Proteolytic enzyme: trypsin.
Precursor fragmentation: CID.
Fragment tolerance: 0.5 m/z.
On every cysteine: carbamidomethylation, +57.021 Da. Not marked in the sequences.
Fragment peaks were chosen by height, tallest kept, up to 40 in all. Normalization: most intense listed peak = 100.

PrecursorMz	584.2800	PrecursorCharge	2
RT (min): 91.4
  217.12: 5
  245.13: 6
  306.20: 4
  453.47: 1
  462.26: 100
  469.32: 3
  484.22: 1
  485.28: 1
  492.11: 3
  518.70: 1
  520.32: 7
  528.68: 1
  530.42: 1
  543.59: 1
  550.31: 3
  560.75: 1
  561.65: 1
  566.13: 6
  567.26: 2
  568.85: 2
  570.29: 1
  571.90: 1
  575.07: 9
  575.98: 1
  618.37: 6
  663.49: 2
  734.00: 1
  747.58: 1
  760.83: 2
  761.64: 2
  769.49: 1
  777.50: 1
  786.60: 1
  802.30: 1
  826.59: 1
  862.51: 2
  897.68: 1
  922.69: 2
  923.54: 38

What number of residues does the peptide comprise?
9 residues.

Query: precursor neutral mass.
M = (m/z − 1.00728) × 2 = 1166.545 Da.

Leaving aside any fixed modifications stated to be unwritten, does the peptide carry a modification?
None.

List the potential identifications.
MLPYIEDMR
Confidence: high

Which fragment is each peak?
- 217.12: a2
- 245.13: b2
- 306.20: y2
- 462.26: y7^2+
- 550.31: y4
- 575.07: prec-H2O^2+
- 618.37: b5
- 663.49: y5
- 923.54: y7

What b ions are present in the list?
b2 and b5.

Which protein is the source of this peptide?
2-C-methyl-D-erythritol 2,4-cyclodiphosphate synthase (ispF, Q06756), residues 106 to 114.